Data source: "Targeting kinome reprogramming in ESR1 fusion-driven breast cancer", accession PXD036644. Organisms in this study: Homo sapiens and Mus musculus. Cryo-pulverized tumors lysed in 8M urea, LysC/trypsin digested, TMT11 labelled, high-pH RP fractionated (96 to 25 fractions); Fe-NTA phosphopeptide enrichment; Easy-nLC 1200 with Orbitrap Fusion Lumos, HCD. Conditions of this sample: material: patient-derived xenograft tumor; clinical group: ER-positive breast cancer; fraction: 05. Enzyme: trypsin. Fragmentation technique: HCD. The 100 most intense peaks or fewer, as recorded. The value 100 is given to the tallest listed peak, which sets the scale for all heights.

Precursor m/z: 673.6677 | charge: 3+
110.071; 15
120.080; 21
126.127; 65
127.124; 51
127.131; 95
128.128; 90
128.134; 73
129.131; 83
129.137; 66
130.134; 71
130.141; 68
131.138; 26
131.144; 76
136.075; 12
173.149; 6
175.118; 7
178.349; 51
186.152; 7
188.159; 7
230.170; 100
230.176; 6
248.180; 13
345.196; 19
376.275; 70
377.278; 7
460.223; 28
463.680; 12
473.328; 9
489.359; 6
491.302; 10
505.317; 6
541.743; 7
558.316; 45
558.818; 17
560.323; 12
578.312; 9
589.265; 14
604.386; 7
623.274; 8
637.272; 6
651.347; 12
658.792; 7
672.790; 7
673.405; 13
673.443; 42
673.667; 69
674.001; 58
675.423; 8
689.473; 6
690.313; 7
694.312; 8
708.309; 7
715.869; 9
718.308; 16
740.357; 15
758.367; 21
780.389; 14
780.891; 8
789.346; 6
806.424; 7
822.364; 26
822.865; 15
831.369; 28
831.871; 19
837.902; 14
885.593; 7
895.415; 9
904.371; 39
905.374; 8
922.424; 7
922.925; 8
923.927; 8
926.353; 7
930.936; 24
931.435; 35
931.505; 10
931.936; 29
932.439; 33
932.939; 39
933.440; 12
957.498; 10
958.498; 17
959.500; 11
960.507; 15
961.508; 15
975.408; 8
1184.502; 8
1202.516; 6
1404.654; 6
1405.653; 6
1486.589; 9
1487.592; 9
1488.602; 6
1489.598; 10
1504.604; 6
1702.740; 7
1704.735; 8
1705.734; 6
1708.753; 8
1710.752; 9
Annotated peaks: 126.127 [reporter] | 127.124 [reporter] | 127.131 [reporter] | 128.128 [reporter] | 128.134 [reporter] | 129.131 [reporter] | 129.137 [reporter] | 130.134 [reporter] | 130.141 [reporter] | 131.138 [reporter] | 131.144 [reporter] | 136.075 [Imm-Y] | 230.170 [cleaved tag] | 345.196 [b1] | 376.275 [y1] | 377.278 [y1 13C] | 460.223 [b2] | 491.302 [y2] | 589.265 [b3] | 604.386 [y3] | 651.347 [y10^2] | 673.667 [parent^3] | 674.001 [parent^3 13C] | 675.423 [y4] | 690.313 [a4] | 715.869 [y11^2] | 718.308 [b4] | 780.389 [y12^2] | 780.891 [y12^2 13C] | 789.346 [b5] | 837.902 [y13^2] | 926.353 [b6]
Putative peptide: [+229.1629]-DDEEADAIYAALDK[+229.1629] and a sodium ion in place of a proton (+21.982 Da), position not fixed by the fragments (0.90)